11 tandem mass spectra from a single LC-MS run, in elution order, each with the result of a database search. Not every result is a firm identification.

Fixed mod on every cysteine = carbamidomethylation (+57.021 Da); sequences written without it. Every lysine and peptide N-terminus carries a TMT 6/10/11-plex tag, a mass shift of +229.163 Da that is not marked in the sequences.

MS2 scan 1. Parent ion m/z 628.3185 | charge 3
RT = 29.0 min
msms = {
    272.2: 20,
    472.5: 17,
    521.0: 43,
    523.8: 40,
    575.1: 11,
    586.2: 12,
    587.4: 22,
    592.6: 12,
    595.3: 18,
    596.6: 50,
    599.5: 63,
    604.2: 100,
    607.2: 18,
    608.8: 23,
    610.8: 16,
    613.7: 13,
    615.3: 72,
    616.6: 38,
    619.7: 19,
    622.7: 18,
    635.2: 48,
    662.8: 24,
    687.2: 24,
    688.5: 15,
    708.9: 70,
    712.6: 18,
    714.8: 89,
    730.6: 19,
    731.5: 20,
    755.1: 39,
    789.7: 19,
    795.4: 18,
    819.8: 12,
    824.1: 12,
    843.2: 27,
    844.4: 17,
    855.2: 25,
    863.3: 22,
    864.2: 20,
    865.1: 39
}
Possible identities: unknown

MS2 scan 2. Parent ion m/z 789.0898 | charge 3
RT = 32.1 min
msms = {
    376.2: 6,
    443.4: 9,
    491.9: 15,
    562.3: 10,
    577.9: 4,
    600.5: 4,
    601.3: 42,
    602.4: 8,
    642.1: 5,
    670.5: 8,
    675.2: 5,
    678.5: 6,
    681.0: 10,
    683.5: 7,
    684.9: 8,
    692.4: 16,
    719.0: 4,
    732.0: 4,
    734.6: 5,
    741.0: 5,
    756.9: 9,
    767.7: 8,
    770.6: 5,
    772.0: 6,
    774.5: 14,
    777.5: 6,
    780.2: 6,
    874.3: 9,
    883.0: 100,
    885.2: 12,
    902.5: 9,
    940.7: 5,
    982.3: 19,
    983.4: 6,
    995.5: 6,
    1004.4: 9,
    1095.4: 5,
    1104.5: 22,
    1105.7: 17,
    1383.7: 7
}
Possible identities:
- QGAN[+0.9840]SRPVNQTPPPEGEK (confidence 98%)
Error: +1.5 ppm; Bonds covered: 9 of 17; Protein: Tumor necrosis factor receptor superfamily member 16 (NGFR, P08138); Species: Homo sapiens; Order taken from the database: G2-A3, S5-N9, P13-E15, G16-E17
Fragment ions: 883.0: y14(2+); 601.3: b4; 982.3: y7; 692.4: b11(2+); 491.9: y7(2+); 885.2: y6; 562.3: y3; 443.4: y6(2+); 1004.4: y17(2+); 874.3: y14-H2O(2+) or y14-NH3(2+); 902.5: b15(2+); 602.4: b4 iso1; 1383.7: b11; 683.5: b11-H2O(2+); 983.4: y7 iso1; 376.2: y1; 642.1: b10(2+); 940.7: y15(2+); 741.0: b12(2+); 577.9: b9(2+); 732.0: b12-H2O(2+)

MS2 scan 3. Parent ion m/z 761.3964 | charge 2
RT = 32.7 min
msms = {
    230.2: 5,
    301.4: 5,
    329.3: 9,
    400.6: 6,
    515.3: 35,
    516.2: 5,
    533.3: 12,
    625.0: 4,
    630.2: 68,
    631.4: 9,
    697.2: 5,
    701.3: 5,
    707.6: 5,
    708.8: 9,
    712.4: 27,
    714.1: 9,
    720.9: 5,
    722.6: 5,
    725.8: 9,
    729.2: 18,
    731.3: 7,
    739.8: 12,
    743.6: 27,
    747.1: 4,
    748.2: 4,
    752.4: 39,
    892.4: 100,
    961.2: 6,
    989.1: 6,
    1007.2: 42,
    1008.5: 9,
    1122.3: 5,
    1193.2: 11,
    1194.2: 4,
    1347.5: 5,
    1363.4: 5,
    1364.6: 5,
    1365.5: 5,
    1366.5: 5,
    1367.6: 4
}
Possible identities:
- VADN[+0.9840]AQQQYVR (confidence 99%)
Error: -0.2 ppm; Bonds covered: 6 of 10; Protein: ATP-dependent RNA helicase DDX54 (DDX54, Q8TDD1); Species: Homo sapiens; Order taken from the database: Q6-V10
Fragment ions: 892.4: y7; 630.2: b4; 1007.2: y8; 752.4: prec-H2O(2+); 515.3: b3; 1193.2: y10; 329.3: b1; 631.4: b4 iso1; 1122.3: y9; 1347.5: b10; 701.3: b5; 301.4: a1; 516.2: b3 iso1; 1194.2: y10 iso1

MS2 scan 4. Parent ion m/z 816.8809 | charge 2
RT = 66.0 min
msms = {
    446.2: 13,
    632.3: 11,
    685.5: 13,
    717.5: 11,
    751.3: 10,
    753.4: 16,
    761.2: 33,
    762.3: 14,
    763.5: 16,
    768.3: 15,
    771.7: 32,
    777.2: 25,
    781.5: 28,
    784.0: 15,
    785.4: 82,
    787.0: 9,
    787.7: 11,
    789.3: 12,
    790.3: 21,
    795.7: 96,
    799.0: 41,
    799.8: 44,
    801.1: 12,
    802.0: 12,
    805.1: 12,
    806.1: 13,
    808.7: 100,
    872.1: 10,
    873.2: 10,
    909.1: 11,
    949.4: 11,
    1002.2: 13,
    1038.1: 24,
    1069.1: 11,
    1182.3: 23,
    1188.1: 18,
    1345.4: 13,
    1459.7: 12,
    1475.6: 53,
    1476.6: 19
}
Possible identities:
- SEGEEFCIYNR (confidence 30%)
- something else (confidence 70%)
Fragment ions: 808.7: prec-NH3(2+); 761.2: b5; 762.3: b5 iso1; 446.2: b2; 632.3: b4

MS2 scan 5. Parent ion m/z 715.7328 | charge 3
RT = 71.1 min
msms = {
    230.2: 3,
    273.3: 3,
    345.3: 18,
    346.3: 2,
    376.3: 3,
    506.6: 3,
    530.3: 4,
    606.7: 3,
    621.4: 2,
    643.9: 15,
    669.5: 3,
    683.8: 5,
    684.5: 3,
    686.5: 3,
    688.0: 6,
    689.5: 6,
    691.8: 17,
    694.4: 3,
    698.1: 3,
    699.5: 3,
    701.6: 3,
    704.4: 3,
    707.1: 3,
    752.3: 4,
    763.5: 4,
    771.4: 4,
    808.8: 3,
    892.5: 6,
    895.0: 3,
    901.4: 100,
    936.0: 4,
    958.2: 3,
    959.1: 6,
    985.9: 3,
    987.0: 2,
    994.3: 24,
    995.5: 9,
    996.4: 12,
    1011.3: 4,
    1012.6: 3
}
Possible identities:
- N[+0.9840]GQIQYSIGGPNPGRK (confidence 98%)
Error: +1.0 ppm; Bonds covered: 5 of 15; Protein: NHL repeat-containing protein 2 (NHLRC2, Q8NBF2); Species: Homo sapiens; Order taken from the database: G2-Q3, I4-Q5, Y6-N12, P13-R15
Fragment ions: 901.4: y15(2+); 345.3: b1; 688.0: y11(2+); 771.4: b5; 530.3: b3; 669.5: y4-NH3; 376.3: y1; 808.8: y13(2+); 686.5: y4

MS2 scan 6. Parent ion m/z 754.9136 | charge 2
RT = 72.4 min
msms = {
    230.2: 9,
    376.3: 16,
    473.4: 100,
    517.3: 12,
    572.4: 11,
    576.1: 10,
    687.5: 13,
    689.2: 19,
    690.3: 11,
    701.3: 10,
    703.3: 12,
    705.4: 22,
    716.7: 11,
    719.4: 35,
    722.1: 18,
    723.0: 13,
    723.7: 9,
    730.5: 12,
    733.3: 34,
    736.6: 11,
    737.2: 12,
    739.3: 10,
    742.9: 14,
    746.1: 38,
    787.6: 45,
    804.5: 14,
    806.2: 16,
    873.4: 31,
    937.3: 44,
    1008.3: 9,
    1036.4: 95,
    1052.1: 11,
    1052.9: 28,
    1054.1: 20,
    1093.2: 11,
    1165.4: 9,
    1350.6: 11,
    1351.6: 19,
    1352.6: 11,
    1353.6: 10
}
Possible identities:
- SVCETMVPK (confidence 99%)
Error: -1.2 ppm; Bonds covered: 6 of 8; Protein: Cytoplasmic dynein 1 heavy chain 1 (DYNC1H1, Q14204); Species: Homo sapiens; Order taken from the database: S1-C3
Fragment ions: 473.4: y2; 1036.4: b7; 937.3: b6; 746.1: prec-H2O(2+); 705.4: b4; 806.2: b5; 376.3: y1; 804.5: y5; 703.3: y4; 572.4: y3; 576.1: b3

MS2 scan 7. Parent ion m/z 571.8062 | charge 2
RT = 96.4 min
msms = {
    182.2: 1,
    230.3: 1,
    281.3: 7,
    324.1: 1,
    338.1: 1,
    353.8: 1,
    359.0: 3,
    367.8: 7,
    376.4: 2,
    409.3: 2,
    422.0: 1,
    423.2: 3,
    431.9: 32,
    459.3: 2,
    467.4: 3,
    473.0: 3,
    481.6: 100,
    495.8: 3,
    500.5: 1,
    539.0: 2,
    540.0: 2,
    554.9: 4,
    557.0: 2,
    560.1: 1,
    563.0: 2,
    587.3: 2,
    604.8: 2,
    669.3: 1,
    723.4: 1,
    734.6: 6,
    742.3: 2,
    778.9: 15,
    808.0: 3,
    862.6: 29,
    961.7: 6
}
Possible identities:
- GVNSFQVY (confidence 99%)
Error: +0.7 ppm; Bonds covered: 4 of 7; Protein: Dihydropyrimidinase-related protein 1 (CRMP1, Q14194); Species: Homo sapiens; Order taken from the database: G1-S4
Fragment ions: 862.6: b6; 281.3: y2; 961.7: b7; 734.6: b5; 563.0: prec-H2O(2+); 587.3: b4; 409.3: y3; 182.2: y1

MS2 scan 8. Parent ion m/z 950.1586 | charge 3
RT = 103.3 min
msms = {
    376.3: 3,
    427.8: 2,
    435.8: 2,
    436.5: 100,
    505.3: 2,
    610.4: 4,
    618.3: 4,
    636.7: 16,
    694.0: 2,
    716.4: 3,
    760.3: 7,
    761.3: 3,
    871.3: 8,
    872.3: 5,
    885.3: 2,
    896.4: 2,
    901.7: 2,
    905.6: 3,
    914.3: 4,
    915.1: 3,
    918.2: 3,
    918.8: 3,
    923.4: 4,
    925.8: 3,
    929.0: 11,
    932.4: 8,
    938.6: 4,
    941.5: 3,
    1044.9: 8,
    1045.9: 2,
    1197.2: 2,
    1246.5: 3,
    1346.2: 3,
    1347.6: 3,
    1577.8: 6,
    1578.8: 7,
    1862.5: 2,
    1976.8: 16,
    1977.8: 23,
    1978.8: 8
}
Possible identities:
- QVTSN[+0.9840]SLSGTQEDGLDDPRLEK (confidence 75%)
- Q[+0.9840]VTSNSLSGTQEDGLDDPRLEK (confidence 5%)
- something else (confidence 20%)
These differ only in where the modification sits.
Fragment ions (top candidate): 436.5: y5(2+); 1977.8: b17; 636.7: y9(2+); 871.3: y5; 1978.8: b17 iso1; 1044.9: y17(2+); 760.3: b5; 1578.8: b13 iso1; 1577.8: b13; 872.3: y5 iso1; 618.3: y3; 1246.5: y21(2+); 376.3: y1; 761.3: b5 iso1; 901.7: y14(2+); 694.0: y10(2+); 505.3: y2

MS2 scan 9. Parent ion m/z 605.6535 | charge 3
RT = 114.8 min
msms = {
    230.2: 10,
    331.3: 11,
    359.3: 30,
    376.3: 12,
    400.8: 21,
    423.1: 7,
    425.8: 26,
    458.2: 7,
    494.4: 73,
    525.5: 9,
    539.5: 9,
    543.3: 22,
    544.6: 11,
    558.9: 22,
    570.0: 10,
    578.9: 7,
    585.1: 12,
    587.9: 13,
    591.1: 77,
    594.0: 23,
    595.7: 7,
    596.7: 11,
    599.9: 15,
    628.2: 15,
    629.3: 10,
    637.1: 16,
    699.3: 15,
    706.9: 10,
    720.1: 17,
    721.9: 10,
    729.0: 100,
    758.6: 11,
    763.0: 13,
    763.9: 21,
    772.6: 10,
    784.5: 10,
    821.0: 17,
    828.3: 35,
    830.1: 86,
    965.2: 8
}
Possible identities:
- EPSPPIDEVINTPR with a sodium ion in place of a proton (+21.982 Da); the site is not settled (confidence 90%)
Protein: Importin subunit alpha-7 (KPNA6, O60684); Species: Homo sapiens
Fragment ions: 729.0: y13(2+); 494.4: b7(2+); 828.3: y7; 359.3: b1; 558.9: b8(2+); 543.3: b3; 821.0: b13(2+); 637.1: y11(2+); 699.3: y6; 721.9: b11(2+); 772.6: b12(2+); 965.2: y8

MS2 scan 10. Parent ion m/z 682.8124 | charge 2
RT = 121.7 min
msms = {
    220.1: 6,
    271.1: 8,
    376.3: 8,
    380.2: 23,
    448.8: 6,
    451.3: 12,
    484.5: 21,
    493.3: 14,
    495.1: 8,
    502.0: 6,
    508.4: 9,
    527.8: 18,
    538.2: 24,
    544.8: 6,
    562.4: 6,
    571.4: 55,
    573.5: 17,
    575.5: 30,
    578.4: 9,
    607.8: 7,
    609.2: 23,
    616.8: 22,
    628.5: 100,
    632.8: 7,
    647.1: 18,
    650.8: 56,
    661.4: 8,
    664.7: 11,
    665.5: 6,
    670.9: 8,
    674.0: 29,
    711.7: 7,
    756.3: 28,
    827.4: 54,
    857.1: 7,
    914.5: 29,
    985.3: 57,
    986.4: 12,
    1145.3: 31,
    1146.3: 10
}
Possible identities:
- FMTFASACSN (confidence 99%)
Error: -0.1 ppm; Bonds covered: 5 of 9; Protein: WD repeat-containing protein 82 (WDR82, Q6UXN9); Species: Homo sapiens; Order taken from the database: F1-M2, T3-A5, S9-N10
Fragment ions: 985.3: b7; 827.4: b5; 1145.3: b8; 674.0: prec-H2O(2+); 914.5: b6; 756.3: y7 or b4; 538.2: y5; 380.2: y3; 609.2: y6 or b3; 451.3: y4; 986.4: b7 iso1; 1146.3: b8 iso1; 508.4: b2; 220.1: y2

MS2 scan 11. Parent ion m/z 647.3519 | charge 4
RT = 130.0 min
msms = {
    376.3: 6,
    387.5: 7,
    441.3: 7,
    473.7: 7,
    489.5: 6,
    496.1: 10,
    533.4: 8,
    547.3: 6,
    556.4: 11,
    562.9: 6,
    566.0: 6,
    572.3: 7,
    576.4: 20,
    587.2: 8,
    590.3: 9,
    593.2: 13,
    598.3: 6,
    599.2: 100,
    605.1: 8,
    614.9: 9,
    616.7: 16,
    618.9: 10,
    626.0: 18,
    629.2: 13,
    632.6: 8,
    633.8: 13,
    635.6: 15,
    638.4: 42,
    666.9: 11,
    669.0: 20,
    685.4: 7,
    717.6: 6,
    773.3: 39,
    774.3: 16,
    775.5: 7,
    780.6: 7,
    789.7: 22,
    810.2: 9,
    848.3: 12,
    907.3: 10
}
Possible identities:
- MASAPASYGSTTTKPMGLLSR selected as M+1 (confidence 90%)
Bonds covered: 8 of 20; Protein: Sec1 family domain-containing protein 1 (SCFD1, Q8WVM8); Species: Homo sapiens; Order taken from the database: M1-A4, A6-Y8, G9-S10, P15-R21
Fragment ions: 773.3: y7; 789.7: y13(2+); 669.0: b12-H2O(2+); 616.7: y9(2+); 774.3: y7 iso1; 633.8: y16(3+); 666.9: y10(2+); 907.3: b14(2+); 590.3: b4; 572.3: b4-H2O; 717.6: y11(2+); 566.0: y8(2+)

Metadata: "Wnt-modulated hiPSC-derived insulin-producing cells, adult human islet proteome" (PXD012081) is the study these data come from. The sample under study is from Homo sapiens. Recorded for this sample: run type: fraction series; material: hiPSC-derived pancreatic endocrine cells and adult pancreatic islets (mixed in TMT pool); extract: basic pH reversed-phase peptide fraction. Digested with trypsin. Which instrument and fragmentation? Orbitrap Fusion and CID. Fragment m/z values are accurate only to about 0.5.